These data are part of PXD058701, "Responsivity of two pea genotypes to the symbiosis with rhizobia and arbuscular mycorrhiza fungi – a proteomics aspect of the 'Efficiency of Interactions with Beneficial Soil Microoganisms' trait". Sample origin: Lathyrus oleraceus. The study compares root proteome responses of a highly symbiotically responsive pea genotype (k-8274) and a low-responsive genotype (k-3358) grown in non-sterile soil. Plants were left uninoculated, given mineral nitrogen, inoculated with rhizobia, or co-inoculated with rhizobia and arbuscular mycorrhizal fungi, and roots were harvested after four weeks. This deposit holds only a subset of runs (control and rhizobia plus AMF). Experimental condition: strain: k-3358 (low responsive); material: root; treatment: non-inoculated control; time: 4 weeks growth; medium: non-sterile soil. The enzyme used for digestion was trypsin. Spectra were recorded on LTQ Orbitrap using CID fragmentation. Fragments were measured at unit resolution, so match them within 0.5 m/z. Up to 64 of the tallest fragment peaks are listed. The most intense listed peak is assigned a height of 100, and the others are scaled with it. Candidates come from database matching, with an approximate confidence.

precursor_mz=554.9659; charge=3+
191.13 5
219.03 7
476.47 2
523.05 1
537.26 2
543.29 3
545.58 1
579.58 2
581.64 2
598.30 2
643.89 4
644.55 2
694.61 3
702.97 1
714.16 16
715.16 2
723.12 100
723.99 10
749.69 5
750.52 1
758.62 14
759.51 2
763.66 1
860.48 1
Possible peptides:
- FAGTEILAYVSQVHK (prob. 99%)
Mods: none | Theoretical neutral mass: 1661.8777 Da | Mass error: -1.1 ppm | Explained intensity: 79% | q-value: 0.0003 | Source protein: Chorismate synthase (KIW84_064972, A0A9D5A8Z2) | Residues: 196-210 | Protein's organism: Pisum sativum | Order not fixed by the main ion series: E5-A8, Y9-K15
Matched peaks: a2+ 191.13 | b2+ 219.03 | y11++ 643.89 | y12++ 694.61 | y13-H2O++ 714.16 | y13++ 723.12 | y14++ 758.62 | y7+ 860.48